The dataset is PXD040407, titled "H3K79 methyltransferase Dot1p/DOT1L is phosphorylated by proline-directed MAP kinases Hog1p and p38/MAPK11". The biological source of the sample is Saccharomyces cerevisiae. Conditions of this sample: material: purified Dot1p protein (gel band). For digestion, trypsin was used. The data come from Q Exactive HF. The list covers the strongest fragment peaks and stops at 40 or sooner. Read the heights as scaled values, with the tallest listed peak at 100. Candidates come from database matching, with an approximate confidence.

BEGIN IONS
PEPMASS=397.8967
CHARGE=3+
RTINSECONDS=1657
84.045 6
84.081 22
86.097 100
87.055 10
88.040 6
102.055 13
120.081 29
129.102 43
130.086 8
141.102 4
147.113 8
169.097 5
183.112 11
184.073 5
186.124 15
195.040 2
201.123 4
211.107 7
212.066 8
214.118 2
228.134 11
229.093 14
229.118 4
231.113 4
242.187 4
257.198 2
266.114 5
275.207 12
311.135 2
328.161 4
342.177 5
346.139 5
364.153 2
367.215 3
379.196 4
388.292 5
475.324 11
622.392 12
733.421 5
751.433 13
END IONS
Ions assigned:
147.11,y1
275.21,y2
388.29,y3
475.32,y4
622.39,y5
751.43,y6
228.13,b2
342.18,b3
129.10,y1-H2O
130.09,y1-NH3
257.20,y2-H2O
733.42,y6-H2O
367.22,y6-H2O++
211.11,b2-NH3
183.11,int(SL-H2O)
186.12,int(NV-CO)
201.12,int(SL)
214.12,int(NV)
229.09,int(NN)
229.12,int(VE)
242.19,int(LK)
328.16,int(NNV)
84.05,imm E-H2O
84.08,imm K-NH3
86.10,imm L/I
87.06,imm N
102.06,imm E
120.08,imm F
Sequence: LNNVEFSLKK, 99%
Modifications: none; Formula: C54H90N14O16; Calculated mass: 1190.6659 Da; Error: +2.0 ppm; Intensity explained: 88%; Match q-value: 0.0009; Source protein: Histone-lysine N-methyltransferase, H3 lysine-79 specific (DOT1, Q04089); Taxon: Saccharomyces cerevisiae; Precursor neutral mass: 1190.668 Da; Residues the ladder does not order: L1-N2